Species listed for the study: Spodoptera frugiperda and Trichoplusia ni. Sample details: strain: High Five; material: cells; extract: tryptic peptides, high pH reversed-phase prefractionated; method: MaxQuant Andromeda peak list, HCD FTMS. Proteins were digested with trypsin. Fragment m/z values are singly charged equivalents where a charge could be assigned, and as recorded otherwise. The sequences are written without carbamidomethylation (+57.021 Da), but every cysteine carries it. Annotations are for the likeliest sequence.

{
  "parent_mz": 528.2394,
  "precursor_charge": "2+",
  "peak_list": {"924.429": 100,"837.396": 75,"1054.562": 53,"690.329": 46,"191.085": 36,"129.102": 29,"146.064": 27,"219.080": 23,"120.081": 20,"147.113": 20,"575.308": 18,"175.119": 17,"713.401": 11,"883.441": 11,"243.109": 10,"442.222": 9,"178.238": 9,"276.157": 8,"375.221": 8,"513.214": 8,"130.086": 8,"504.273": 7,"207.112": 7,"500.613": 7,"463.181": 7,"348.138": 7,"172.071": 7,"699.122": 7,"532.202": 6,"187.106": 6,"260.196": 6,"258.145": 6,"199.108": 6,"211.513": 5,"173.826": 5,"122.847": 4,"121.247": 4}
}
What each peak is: 147.113 [y1 +K], 276.157 [y2 +E], 375.221 [y3 +V], 504.273 [y4 +E], 575.308 [y5 +A], 690.329 [y6 +D], 837.396 [y7 +F], 924.429 [y8 +S], 219.080 [b2 +MS], 129.102 [y1-H2O], 130.086 [y1-NH3], 258.145 [y2-H2O], 348.138 [b3-H2O], 191.085 [a2], 463.181 [int. FDAE], 120.081 [imm F]
Peptide: MSFDAEVEK (99%)
Modifications: none | Monoisotopic mass: 1054.4641 Da | Explained intensity: 65% | Bond coverage: 8 of 8 | Observed mass: 1054.464 Da | Order taken from the database: none